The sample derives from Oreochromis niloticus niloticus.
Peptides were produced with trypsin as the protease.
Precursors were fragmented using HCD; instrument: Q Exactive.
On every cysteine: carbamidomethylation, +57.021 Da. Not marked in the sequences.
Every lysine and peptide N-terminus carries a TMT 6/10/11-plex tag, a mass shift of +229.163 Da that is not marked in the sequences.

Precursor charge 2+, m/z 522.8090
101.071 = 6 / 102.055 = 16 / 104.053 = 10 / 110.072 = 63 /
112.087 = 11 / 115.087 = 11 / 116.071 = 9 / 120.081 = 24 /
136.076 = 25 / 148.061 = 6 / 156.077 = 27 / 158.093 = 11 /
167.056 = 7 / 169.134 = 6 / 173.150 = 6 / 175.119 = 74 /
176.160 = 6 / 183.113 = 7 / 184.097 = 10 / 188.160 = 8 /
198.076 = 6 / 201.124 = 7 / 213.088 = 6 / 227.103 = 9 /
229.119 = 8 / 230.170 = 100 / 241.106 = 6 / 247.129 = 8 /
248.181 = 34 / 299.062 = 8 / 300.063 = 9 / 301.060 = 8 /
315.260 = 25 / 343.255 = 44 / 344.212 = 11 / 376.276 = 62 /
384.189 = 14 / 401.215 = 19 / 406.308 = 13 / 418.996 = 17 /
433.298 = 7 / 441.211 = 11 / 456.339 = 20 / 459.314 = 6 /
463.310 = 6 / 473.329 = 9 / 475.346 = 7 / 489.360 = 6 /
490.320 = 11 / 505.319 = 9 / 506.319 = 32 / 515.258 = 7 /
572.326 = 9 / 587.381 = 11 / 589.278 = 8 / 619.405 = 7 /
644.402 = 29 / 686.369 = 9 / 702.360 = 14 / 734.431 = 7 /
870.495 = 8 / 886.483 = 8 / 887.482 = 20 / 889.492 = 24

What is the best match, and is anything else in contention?
* ILMGPER: fairly high

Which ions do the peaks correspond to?
| m/z | ion |
|---|---|
| 102.055 | imm(E) |
| 104.053 | imm(M) |
| 112.087 | imm(R-NH3) |
| 158.093 | y1-NH3 |
| 175.119 | y1 |
| 230.170 | cleaved tag |
| 315.260 | a1 |
| 343.255 | b1 |
| 384.189 | y3-NH3 |
| 401.215 | y3 |
| 441.211 | y4-NH3 |
| 456.339 | b2 |
| 587.381 | b3 |
| 589.278 | y5 |
| 644.402 | b4 |
| 702.360 | y6 |
| 870.495 | b6 |